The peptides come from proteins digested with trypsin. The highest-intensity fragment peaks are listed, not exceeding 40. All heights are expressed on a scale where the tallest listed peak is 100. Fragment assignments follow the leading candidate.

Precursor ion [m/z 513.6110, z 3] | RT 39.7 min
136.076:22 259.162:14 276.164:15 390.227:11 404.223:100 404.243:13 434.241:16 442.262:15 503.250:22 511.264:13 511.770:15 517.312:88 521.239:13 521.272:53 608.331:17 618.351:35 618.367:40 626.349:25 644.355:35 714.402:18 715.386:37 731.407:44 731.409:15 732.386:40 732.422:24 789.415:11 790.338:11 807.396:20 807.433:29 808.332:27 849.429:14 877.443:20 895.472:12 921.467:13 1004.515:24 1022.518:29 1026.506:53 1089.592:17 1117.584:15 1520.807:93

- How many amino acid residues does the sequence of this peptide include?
  Residues: 13.

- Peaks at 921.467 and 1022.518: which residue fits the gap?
  The step is 101.051; threonine (T) has residue mass 101.048 and matches it.

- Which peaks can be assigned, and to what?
  136.076 (Y immonium), 259.162 (y4^2), 276.164 (y2), 404.223 (y3), 442.262 (b4), 503.250 (b9-NH3^2), 511.770 (b9^2), 517.312 (y4), 618.351 (y5), 626.349 (b6-H2O), 644.355 (b6), 714.402 (y6-H2O), 715.386 (y6-NH3), 732.386 (y6), 789.415 (b7-H2O), 807.433 (b7), 877.443 (y7-H2O), 895.472 (y7), 921.467 (b8), 1004.515 (b9-H2O), 1022.518 (b9), 1117.584 (b10-H2O)

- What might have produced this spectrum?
  AKLETTYNTIQTR
Reliability: 99%

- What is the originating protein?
  Alpha actinin sarcomeric (D915_005898, A0A4E0R869), residues 330 to 342.

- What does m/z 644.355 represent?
  The signal at m/z 644.355 corresponds to b6, namely the first 6 residues (AKLETT), charge 1+.

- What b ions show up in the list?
  b4, b6, b7, b8 and b9.

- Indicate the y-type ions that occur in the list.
  y2, y3, y4, y5, y6 and y7.